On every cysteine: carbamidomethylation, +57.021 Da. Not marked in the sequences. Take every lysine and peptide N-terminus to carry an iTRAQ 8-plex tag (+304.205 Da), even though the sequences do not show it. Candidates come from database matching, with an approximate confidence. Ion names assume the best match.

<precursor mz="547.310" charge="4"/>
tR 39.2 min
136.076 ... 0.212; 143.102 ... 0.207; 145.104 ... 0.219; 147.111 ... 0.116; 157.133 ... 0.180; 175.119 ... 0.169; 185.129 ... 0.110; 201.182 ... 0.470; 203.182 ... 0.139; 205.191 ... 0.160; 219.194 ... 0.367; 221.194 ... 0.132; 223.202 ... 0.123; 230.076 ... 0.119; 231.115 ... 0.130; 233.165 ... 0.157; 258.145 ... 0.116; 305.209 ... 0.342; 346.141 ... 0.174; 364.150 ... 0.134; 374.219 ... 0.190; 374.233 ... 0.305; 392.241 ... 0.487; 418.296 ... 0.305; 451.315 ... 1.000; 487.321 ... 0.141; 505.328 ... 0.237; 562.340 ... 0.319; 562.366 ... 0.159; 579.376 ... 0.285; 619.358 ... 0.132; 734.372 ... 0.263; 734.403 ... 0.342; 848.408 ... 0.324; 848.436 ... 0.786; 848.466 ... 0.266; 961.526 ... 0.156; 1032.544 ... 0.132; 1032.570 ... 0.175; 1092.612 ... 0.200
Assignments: y1 at 451.315; y2 at 579.376; b1 at 392.241; b2 at 505.328; b4 at 734.403; b5 at 848.436; b6 at 961.526; b7 at 1032.570; y2-NH3 at 562.340; b2-H2O at 487.321; int FTD-H2O at 346.141; int FTD at 364.150
Top hit: SINDNIAIFTDVQK
Posterior probability: 99%
Other contenders: none in contention
Mods: only the fixed ones; Formula: C83[13C]14H160N24[15N]2O30; Species: Felis catus; Neutral mass: 2185.211 Da

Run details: Sample: Felis catus. Sample conditions: time: 7 days post-infection. Digest: trypsin. Data were collected on TripleTOF 5600.